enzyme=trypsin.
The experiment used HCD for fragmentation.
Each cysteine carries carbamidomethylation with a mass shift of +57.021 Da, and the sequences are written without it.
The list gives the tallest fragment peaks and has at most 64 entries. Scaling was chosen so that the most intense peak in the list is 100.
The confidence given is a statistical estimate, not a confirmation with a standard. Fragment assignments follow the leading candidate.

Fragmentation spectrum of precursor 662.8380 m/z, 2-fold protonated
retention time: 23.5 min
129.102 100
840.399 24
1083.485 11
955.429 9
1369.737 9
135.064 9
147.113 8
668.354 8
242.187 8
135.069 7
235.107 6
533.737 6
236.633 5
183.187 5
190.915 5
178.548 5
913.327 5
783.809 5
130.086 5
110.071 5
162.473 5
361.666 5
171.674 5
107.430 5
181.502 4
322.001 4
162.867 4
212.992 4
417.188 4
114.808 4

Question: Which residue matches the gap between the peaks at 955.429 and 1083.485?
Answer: Observed 128.056, residue mass 128.059, matched to glutamine (Q).

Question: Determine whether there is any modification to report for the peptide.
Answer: None to report.

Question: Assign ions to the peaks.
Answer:
129.102 y1-18
130.086 y1-17
147.113 y1
242.187 b2
533.737 y9-17(2+)
668.354 y5
840.399 y7
955.429 y8
1083.485 y9

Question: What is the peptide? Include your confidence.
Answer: LKQDGDSFRMK
Reliability: 0.99

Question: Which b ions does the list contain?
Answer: b2.